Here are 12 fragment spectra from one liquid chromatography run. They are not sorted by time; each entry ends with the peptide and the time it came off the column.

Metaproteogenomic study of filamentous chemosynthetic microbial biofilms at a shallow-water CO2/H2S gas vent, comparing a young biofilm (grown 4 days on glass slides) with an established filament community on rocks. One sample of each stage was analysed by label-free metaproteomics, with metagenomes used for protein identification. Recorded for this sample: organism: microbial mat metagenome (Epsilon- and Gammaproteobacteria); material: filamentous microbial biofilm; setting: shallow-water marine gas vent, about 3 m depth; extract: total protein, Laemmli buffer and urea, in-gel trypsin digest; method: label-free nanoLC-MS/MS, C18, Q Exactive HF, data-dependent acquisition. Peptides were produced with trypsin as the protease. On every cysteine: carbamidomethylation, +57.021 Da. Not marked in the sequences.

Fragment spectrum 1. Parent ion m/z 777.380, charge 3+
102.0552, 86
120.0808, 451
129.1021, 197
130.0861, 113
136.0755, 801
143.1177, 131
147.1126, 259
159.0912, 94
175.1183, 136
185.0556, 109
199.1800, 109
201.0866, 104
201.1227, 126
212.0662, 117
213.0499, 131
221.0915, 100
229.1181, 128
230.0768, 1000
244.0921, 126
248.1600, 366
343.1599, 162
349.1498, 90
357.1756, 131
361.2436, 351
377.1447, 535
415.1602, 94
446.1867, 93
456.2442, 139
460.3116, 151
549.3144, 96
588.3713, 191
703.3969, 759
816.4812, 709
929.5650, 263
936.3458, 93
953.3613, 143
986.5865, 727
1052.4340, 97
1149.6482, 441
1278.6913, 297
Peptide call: DNFMSSAEAVEYGLIDQVLTK, confident
Assigned peaks: {"immonium E": 102.0552, "immonium F": 120.0808, "y1-H2O": 129.1021, "y1-NH3": 130.0861, "immonium Y": 136.0755, "y1": 147.1126, "internal-AE": 201.0866, "internal-VE-CO": 201.1227, "b2-H2O": 212.0662, "b2-NH3": 213.0499, "internal-YG": 221.0915, "internal-VE": 229.1181, "b2": 230.0768, "internal-DQ": 244.0921, "y2": 248.1600, "internal-DQV": 343.1599, "a3": 349.1498, "internal-IDQ": 357.1756, "y3": 361.2436, "b3": 377.1447, "internal-IDQV": 456.2442, "y4": 460.3116, "y5": 588.3713, "y6": 703.3969, "y7": 816.4812, "y8": 929.5650, "b9-NH3": 936.3458, "b9": 953.3613, "y9": 986.5865, "b10": 1052.4340, "y10": 1149.6482, "y11": 1278.6913}
tR = 163.5 min

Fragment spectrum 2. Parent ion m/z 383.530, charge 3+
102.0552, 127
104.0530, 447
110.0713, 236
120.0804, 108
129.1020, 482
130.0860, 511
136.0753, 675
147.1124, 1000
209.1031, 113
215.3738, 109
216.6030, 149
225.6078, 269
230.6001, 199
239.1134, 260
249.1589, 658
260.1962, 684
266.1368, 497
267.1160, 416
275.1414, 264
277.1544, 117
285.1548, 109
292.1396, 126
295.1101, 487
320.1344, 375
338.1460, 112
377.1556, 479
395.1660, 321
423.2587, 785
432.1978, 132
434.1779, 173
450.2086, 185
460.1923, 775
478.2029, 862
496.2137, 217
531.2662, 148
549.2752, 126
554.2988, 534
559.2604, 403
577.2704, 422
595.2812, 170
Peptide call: EAHGTVMYIK, confident
Assigned peaks: {"a1": 102.0552, "immonium M": 104.0530, "immonium H": 110.0713, "y1-H2O": 129.1020, "y1-NH3": 130.0860, "immonium Y": 136.0753, "y1": 147.1124, "internal-AH": 209.1031, "internal-YI-CO": 249.1589, "y2": 260.1962, "internal-MY-CO": 267.1160, "internal-YI": 277.1544, "internal-MY": 295.1101, "b3-H2O": 320.1344, "b3": 338.1460, "b4-H2O": 377.1556, "b4": 395.1660, "y3": 423.2587, "b5-H2O": 478.2029, "b5": 496.2137, "y4": 554.2988, "b6-H2O": 577.2704, "b6": 595.2812}
tR = 53.4 min

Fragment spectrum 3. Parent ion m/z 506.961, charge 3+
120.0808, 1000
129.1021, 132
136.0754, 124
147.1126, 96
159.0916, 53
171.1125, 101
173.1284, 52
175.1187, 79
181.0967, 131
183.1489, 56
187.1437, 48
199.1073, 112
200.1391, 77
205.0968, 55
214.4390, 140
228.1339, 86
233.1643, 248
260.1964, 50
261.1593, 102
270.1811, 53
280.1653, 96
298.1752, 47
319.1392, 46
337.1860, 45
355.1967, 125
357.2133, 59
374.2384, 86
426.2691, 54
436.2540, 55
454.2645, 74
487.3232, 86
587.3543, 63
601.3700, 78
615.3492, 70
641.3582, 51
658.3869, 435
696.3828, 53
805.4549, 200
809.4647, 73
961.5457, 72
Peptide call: IFPTVGVFGNLNLK, confident
Assigned peaks: {"immonium F": 120.0808, "y1-H2O": 129.1021, "y1": 147.1126, "internal-PT-CO": 171.1125, "internal-PT-H2O": 181.0967, "internal-PT": 199.1073, "internal-NL-CO": 200.1391, "internal-FG": 205.0968, "internal-NL": 228.1339, "a2": 233.1643, "y2": 260.1964, "b2": 261.1593, "internal-PTV-H2O": 280.1653, "internal-PTV": 298.1752, "internal-FGN": 319.1392, "internal-PTVG": 355.1967, "y3-NH3": 357.2133, "y3": 374.2384, "internal-PTVGV": 454.2645, "y4": 487.3232, "a6": 587.3543, "y5": 601.3700, "b6": 615.3492, "y6-NH3": 641.3582, "y6": 658.3869, "y7": 805.4549, "y9": 961.5457}
tR = 146.0 min

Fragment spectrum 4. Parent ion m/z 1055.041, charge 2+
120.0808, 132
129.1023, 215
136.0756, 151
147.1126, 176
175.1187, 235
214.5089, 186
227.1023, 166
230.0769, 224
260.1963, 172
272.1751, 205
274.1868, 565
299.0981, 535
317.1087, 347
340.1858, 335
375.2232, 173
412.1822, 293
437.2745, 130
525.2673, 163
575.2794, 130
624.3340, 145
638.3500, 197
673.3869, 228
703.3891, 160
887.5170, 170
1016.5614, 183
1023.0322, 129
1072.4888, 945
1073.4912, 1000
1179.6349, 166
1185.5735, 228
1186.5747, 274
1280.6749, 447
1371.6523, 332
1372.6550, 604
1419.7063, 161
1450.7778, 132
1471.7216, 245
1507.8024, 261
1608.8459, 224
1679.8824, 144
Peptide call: DNSLATGGITYETLNALSVGL, confident
Assigned peaks: {"immonium Y": 136.0756, "b2": 230.0769, "b3-H2O": 299.0981, "b3": 317.1087, "y4": 375.2232, "b4-H2O": 412.1822, "y7": 673.3869, "y9": 887.5170, "y10": 1016.5614, "y11": 1179.6349, "y12": 1280.6749, "y14": 1450.7778, "y15": 1507.8024, "y16": 1608.8459, "y17": 1679.8824}
tR = 143.4 min

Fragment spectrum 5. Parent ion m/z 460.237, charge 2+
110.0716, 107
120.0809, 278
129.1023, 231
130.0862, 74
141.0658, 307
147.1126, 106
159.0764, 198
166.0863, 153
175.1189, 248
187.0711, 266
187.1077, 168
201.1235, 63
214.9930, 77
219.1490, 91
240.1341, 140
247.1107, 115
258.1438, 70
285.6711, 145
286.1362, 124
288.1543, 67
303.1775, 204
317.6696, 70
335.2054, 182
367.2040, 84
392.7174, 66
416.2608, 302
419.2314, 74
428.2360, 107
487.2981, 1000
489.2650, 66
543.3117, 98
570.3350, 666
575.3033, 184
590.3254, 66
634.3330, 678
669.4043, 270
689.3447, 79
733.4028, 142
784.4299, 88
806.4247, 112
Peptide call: ADVM(ox)ALQR, confident
Assigned peaks: {"a2": 159.0764, "y1": 175.1189, "b2": 187.0711, "internal-VM(ox)": 247.1107, "a3": 258.1438, "y5-CH4SO++": 285.6711, "b3": 286.1362, "y2": 303.1775, "y5++": 317.6696, "y6-CH4SO++": 335.2054, "y6++": 367.2040, "y3": 416.2608, "precursor-CH4SO++": 428.2360, "y4": 487.2981, "y5-CH4SO": 570.3350, "y5": 634.3330, "y6-CH4SO": 669.4043, "y6": 733.4028, "y7-CH4SO": 784.4299}
tR = 43.7 min

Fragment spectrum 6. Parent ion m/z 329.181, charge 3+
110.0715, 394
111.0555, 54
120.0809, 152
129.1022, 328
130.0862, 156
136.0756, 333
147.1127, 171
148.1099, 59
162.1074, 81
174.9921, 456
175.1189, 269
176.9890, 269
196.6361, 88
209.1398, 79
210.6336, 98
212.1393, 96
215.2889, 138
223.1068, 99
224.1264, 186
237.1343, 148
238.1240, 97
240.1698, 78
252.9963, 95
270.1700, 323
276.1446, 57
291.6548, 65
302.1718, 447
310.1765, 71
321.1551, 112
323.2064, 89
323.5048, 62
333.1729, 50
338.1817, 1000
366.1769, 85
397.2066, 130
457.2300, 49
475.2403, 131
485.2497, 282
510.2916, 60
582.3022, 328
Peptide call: KKM(ox)PFYR, confident
Assigned peaks: {"immonium F": 120.0809, "b2++": 129.1022, "immonium Y": 136.0756, "y1": 175.1189, "b2-NH3": 240.1698, "y4++": 291.6548, "y2-NH3": 321.1551, "precursor-NH3+++": 323.5048, "y2": 338.1817, "b6-H2O++": 397.2066, "y3": 485.2497, "y4": 582.3022}
tR = 31.6 min

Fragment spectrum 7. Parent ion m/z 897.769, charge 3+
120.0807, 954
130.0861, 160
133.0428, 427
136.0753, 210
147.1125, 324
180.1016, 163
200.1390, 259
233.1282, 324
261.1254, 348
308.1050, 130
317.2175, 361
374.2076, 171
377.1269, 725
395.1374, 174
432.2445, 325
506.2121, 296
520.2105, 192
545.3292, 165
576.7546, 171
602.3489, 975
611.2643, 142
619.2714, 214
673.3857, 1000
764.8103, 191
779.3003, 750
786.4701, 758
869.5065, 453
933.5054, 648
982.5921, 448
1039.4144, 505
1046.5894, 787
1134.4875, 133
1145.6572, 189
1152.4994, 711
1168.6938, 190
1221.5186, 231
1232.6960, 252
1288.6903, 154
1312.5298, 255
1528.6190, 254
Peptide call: FPDSTACPYLCFSVLM(ox)LAGLDGIK, probable
Assigned peaks: {"immonium F": 120.0807, "y1-NH3": 130.0861, "immonium C(cam)": 133.0428, "immonium Y": 136.0753, "y1": 147.1125, "internal-LM(ox)": 261.1254, "internal-CF": 308.1050, "y3": 317.2175, "internal-PYL": 374.2076, "internal-CFS-H2O": 377.1269, "internal-CFS": 395.1374, "y4": 432.2445, "y5": 545.3292, "y6": 602.3489, "b6": 619.2714, "y7": 673.3857, "b7": 779.3003, "y8": 786.4701, "y9-CH4SO": 869.5065, "y9": 933.5054, "y10-CH4SO": 982.5921, "b9": 1039.4144, "y10": 1046.5894, "b10-H2O": 1134.4875, "y11": 1145.6572, "b10": 1152.4994, "y12-CH4SO": 1168.6938, "y12": 1232.6960, "b11": 1312.5298, "b13-H2O": 1528.6190}
tR = 163.9 min

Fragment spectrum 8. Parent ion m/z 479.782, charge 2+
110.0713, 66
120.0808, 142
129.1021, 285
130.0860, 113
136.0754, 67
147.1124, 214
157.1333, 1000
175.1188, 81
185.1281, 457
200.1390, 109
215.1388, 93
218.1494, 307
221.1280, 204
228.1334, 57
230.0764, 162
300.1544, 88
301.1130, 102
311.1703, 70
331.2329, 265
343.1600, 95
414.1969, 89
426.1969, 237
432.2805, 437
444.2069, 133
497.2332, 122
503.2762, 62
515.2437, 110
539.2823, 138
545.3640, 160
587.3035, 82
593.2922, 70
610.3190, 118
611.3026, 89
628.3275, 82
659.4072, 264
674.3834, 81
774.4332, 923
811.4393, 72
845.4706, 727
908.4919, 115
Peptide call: LADNITLAK, confident
Assigned peaks: {"y1-H2O": 129.1021, "y1-NH3": 130.0860, "y1": 147.1124, "a2": 157.1333, "b2": 185.1281, "y2-H2O": 200.1390, "internal-IT": 215.1388, "y2": 218.1494, "internal-NI": 228.1334, "internal-DN": 230.0764, "b3": 300.1544, "internal-ADN": 301.1130, "y3": 331.2329, "internal-DNI": 343.1600, "b4": 414.1969, "y4": 432.2805, "internal-DNIT": 444.2069, "y5": 545.3640, "b6-H2O": 610.3190, "b6-NH3": 611.3026, "b6": 628.3275, "y6": 659.4072, "y7": 774.4332, "y8": 845.4706}
tR = 68.6 min

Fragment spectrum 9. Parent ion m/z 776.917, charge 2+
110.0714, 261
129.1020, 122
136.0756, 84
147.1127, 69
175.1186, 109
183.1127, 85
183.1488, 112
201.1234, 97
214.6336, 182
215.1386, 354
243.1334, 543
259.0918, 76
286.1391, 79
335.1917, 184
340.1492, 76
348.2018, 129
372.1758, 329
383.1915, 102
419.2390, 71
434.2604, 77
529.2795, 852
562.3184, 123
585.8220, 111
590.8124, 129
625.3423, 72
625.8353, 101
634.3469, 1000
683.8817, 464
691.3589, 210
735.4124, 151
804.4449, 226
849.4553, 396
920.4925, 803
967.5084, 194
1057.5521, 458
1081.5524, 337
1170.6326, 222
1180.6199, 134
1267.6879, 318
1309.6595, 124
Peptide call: ADVPLHANSFLVNR, confident
Assigned peaks: {"immonium H": 110.0714, "y1": 175.1186, "b3": 286.1391, "internal-PLH": 348.2018, "b4": 383.1915, "internal-PLHA": 419.2390, "y9++": 529.2795, "y10++": 585.8220, "y11-H2O++": 625.3423, "y11-NH3++": 625.8353, "y11++": 634.3469, "y12++": 683.8817, "y6": 735.4124, "y7": 849.4553, "y8": 920.4925, "y9": 1057.5521, "y10": 1170.6326, "y11": 1267.6879}
tR = 102.1 min

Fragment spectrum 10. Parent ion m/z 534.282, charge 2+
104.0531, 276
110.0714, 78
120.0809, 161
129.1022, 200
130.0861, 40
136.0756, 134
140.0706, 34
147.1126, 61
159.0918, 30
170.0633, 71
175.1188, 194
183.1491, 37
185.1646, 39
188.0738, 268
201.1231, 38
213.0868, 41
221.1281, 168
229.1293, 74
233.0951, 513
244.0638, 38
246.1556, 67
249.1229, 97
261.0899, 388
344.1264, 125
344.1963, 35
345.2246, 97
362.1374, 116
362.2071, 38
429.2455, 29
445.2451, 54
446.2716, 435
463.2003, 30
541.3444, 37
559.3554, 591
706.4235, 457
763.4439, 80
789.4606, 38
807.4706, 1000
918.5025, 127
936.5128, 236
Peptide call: METFLTVAR, confident
Assigned peaks: {"immonium M": 104.0531, "immonium F": 120.0809, "y1": 175.1188, "internal-TV": 201.1231, "internal-TF-CO": 221.1281, "y2-NH3": 229.1293, "a2": 233.0951, "y2": 246.1556, "internal-TF": 249.1229, "b2": 261.0899, "b3-H2O": 344.1264, "internal-TFL-H2O": 344.1963, "y3": 345.2246, "b3": 362.1374, "internal-TFL": 362.2071, "y4-NH3": 429.2455, "y4": 446.2716, "y5-H2O": 541.3444, "y5": 559.3554, "y6": 706.4235, "y7-H2O": 789.4606, "y7": 807.4706, "y8-H2O": 918.5025, "y8": 936.5128}
tR = 106.9 min

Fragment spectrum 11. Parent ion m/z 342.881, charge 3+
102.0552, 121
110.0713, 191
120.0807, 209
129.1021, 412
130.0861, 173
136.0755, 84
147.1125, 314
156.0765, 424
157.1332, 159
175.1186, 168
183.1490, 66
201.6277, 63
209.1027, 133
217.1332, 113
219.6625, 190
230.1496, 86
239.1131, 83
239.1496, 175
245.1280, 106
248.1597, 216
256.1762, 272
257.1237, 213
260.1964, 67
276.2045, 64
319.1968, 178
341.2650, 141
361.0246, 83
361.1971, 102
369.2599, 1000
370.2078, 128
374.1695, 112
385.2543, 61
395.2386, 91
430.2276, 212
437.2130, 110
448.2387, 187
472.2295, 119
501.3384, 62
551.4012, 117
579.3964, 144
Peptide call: VRLPLEATK, confident
Assigned peaks: {"immonium E": 102.0552, "b2-NH3++": 120.0807, "y1-H2O": 129.1021, "y1-NH3": 130.0861, "y1": 147.1125, "y2-H2O": 230.1496, "b2-NH3": 239.1496, "y2": 248.1597, "b2": 256.1762, "y3": 319.1968, "a3": 341.2650, "b3": 369.2599, "y4-H2O": 430.2276, "y4": 448.2387, "a5": 551.4012, "b5": 579.3964}
tR = 66.9 min

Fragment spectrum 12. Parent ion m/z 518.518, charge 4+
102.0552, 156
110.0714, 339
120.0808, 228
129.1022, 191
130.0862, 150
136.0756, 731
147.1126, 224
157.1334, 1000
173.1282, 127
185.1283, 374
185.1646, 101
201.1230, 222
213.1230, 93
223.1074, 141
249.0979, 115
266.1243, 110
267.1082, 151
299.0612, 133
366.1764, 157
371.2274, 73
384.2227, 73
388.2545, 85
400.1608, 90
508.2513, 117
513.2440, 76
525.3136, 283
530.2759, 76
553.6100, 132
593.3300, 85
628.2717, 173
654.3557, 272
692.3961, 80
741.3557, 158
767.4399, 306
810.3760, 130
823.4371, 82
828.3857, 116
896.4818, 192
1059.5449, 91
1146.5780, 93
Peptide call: ALVEHFDISYELEHQIK, confident
Assigned peaks: {"immonium E": 102.0552, "immonium H": 110.0714, "immonium F": 120.0808, "y1-H2O": 129.1022, "y1-NH3": 130.0862, "immonium Y": 136.0756, "y1": 147.1126, "a2": 157.1334, "internal-IS-CO": 173.1282, "b2": 185.1283, "internal-IS": 201.1230, "internal-EH-H2O": 249.0979, "internal-HQ": 266.1243, "internal-EH": 267.1082, "internal-VEH": 366.1764, "y3-NH3": 371.2274, "y6++": 384.2227, "y3": 388.2545, "internal-HFD": 400.1608, "internal-LEHQ": 508.2513, "internal-VEHF": 513.2440, "y4": 525.3136, "y8++": 530.2759, "y13+++": 553.6100, "y5": 654.3557, "y6": 767.4399, "y7": 896.4818, "y8": 1059.5449, "y9": 1146.5780}
tR = 127.3 min